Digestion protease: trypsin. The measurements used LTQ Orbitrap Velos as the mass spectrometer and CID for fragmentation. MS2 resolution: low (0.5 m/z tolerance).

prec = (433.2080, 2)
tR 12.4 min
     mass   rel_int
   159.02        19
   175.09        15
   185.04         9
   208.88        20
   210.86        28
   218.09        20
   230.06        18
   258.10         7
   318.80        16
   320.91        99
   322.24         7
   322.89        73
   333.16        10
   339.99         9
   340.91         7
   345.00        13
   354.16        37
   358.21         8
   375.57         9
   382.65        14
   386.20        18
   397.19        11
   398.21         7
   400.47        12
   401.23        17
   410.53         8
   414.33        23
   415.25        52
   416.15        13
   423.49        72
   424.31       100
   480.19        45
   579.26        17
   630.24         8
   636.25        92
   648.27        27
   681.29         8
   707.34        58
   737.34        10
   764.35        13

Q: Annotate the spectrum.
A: {"424.31": "parent-H2O^2", "636.25": "y6", "707.34": "y7", "480.19": "y4", "354.16": "y7^2", "648.27": "b7", "218.09": "y2", "159.02": "b2", "230.06": "b3", "386.20": "b5", "579.26": "y5", "318.80": "y6^2", "382.65": "y8^2", "764.35": "y8", "333.16": "y3", "358.21": "a5", "630.24": "b7-H2O"}

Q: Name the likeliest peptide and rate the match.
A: TGAGVM(+15.99)DAK
Estimated confidence: 99%

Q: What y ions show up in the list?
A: y2, y3, y4, y5, y6, y7 and y8.

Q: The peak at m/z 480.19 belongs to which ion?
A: m/z 480.19: y4, the last 4 residues (MDAK), charge 1+.

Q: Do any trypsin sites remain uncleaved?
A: Zero missed sites.